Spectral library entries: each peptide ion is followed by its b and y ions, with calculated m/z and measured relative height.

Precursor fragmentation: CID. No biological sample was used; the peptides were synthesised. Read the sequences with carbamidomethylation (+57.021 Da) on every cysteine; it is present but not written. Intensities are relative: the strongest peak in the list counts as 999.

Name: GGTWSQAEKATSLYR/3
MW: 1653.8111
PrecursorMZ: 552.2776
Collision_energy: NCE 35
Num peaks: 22
320.1767 10 y5++
338.1823 40 y2
355.6952 20 y6++
402.1772 10 b4
419.7427 20 y7++
451.2664 50 y3
473.2249 10 b9++
484.2640 20 y8++
508.7434 999 b10++
519.7825 40 y9++
538.2984 130 y4
559.2673 20 b11++
583.8118 30 y10++
602.7833 20 b12++
627.3279 180 y11++
639.3461 70 y5
659.3253 30 b13++
710.3832 30 y6
720.3675 120 y12++
740.8570 20 b14++
770.8914 20 y13++
799.4021 20 y14++

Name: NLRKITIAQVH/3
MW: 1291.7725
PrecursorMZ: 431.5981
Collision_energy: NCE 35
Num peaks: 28
156.0768 430 y1
227.6241 80 y4++
228.1343 100 b2
255.1452 160 y2
256.6688 100 b4++
284.1661 50 y5++
313.2108 549 b5++
334.6899 60 y6++
363.7347 200 b6++
383.2037 130 y3
384.2354 130 b3
391.2320 130 y7++
420.2767 539 b7++
454.2408 999 y4
455.2794 310 y8++
455.7953 90 b8++
512.3303 480 b4
519.8246 130 b9++
533.3300 290 y9++
567.3250 509 y5
569.3588 569 b10++
589.8720 70 y10++
625.4144 310 b5
668.3726 370 y6
726.4621 60 b6
781.4567 20 y7
839.5461 20 b7
910.5833 60 b8

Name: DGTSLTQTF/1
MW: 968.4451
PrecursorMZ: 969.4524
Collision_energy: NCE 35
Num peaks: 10
395.1925 107 y3
474.2195 71 b5
496.2402 226 y4
575.2672 190 b6
609.3243 59 y5
696.3563 95 y6
703.3257 428 b7
797.4039 36 y7
804.3734 999 b8
854.4254 24 y8

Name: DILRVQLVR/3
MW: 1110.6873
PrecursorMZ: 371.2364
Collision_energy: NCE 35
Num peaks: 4
229.1183 120 b2
385.7534 50 y6++
387.2714 20 y3
442.2954 999 y7++

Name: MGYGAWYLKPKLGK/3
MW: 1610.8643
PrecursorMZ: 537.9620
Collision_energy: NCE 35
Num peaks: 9
189.0692 30 b2
352.1326 40 b3
566.8475 10 y9++
602.3661 30 y10++
630.8768 260 y11++
704.8759 10 b12++
712.4084 370 y12++
733.3867 20 b13++
740.9192 999 y13++

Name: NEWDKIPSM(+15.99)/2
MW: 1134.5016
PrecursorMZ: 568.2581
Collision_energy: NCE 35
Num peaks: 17
166.0532 30 y1
244.0928 280 b2
253.0853 70 y2
350.1380 999 y3
430.1721 310 b3
446.7153 50 y7++
463.2221 100 y4
485.7351 10 b8++
511.2366 20 y8++
545.1990 110 b4
591.3171 100 y5
673.2940 160 b5
706.3440 470 y6
786.3781 859 b6
883.4308 30 b7
892.4233 809 y7
970.4629 50 b8

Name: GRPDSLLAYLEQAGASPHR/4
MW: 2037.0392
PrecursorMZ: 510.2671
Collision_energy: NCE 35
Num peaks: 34
175.1190 30 y1
213.6084 20 b4++
248.6350 30 y4++
312.6642 30 y6++
313.6665 90 b6++
348.1828 50 y7++
355.8527 80 y10+++
370.2085 579 b7++
405.7271 470 b8++
409.2306 140 y3
410.2072 240 y11+++
412.2121 120 y8++
426.2096 10 b4
433.8862 310 y12+++
476.7334 490 y9++
487.2587 410 b9++
496.2627 539 y4
533.2755 470 y10++
543.8007 380 b10++
608.3220 80 b11++
608.9795 689 y17+++
614.8071 999 y11++
626.3256 190 b6
650.3256 879 y12++
661.0132 50 y18+++
672.3513 40 b12++
706.8677 260 y13++
707.8699 100 b13++
736.3806 20 b14++
739.4097 110 b7
771.8992 30 b15++
806.9257 20 y15++
810.4468 70 b8
973.5101 20 b9

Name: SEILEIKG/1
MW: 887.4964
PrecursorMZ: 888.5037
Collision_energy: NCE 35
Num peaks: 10
317.2183 110 y3
330.1660 230 b3
443.2500 190 b4
446.2609 40 y4
559.3450 70 y5
572.2926 999 b5
672.4291 230 y6
685.3767 549 b6
801.4716 20 y7
813.4716 40 b7

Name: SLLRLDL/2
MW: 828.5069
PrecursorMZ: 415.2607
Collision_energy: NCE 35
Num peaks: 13
132.1019 50 y1
201.1234 340 b2
247.1288 50 y2
314.2074 40 b3
315.2027 10 y5++
349.7134 80 b6++
360.2129 30 y3
371.7447 30 y6++
470.3085 50 b4
516.3140 130 y4
583.3926 70 b5
629.3981 999 y5
698.4196 220 b6

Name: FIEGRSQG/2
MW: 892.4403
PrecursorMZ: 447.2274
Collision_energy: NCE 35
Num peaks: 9
261.1598 330 b2
317.1512 10 y6++
373.6932 30 y7++
390.2024 110 b3
409.7114 130 b7++
504.2525 190 y5
603.3250 20 b5
633.2951 999 y6
746.3792 20 y7

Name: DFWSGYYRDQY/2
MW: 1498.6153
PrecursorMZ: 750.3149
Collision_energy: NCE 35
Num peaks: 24
263.1026 70 b2
310.1397 40 y2
425.1667 70 y3
449.1819 260 b3
454.2009 30 y6++
482.7116 30 y7++
536.2140 240 b4
538.2352 20 b8++
581.2678 420 y4
593.2354 80 b5
595.7487 70 b9++
619.2673 999 y9++
659.7780 559 b10++
692.8015 20 y10++
744.3311 140 y5
756.2988 170 b6
907.3945 220 y6
919.3621 190 b7
964.4159 539 y7
1051.4480 669 y8
1075.4633 300 b8
1190.4901 100 b9
1237.5272 90 y9
1318.5487 100 b10

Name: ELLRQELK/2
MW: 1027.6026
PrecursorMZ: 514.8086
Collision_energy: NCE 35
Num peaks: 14
147.1128 30 y1
243.1339 60 b2
260.1969 529 y2
385.2138 30 b6++
389.2395 20 y3
393.7452 60 y6++
441.7558 20 b7++
450.2873 240 y7++
640.3777 70 b5
673.3992 60 y5
769.4203 999 b6
786.4832 80 y6
882.5043 390 b7
899.5673 20 y7